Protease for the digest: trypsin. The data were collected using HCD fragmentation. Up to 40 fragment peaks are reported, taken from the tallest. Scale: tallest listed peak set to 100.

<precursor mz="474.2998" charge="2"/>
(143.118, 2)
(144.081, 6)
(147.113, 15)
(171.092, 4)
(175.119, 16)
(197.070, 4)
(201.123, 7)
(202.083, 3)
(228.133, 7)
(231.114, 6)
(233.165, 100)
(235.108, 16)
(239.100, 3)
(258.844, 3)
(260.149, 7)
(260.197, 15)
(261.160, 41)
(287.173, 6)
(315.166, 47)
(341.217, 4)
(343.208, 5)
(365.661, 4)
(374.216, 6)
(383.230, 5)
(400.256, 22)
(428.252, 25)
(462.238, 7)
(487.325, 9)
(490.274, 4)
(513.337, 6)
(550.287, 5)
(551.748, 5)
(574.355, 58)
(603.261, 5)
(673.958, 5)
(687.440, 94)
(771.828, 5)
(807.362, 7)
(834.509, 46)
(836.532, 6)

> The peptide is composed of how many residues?
Residue count: 9.

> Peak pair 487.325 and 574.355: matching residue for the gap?
The spacing comes out at 87.030. That corresponds to serine (S), residue mass 87.032.

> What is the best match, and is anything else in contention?
  IFLSGGLIK: very strong, 99%

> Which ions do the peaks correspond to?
{"147.11": "y1", "201.12": "internal LS", "202.08": "internal SGG", "228.13": "internal GGL", "233.17": "a2", "260.20": "y2", "261.16": "b2", "315.17": "internal LSGG", "341.22": "internal GGLI", "487.33": "y5", "574.36": "y6", "687.44": "y7", "834.51": "y8"}

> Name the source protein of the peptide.
Glucokinase (AZI85_01320, A0A150WVQ7, Bdellovibrio bacteriovorus), residues 260 to 268; the same sequence is also encoded elsewhere (other genes: 3).

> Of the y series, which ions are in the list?
y1, y2, y5, y6, y7 and y8.

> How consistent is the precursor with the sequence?
We calculate m/z 474.2999, so the error is -0.1 ppm.

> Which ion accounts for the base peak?
The ion a2 gives the peak at m/z 233.165; it corresponds to the first 2 residues (IF), charge 1+, minus CO.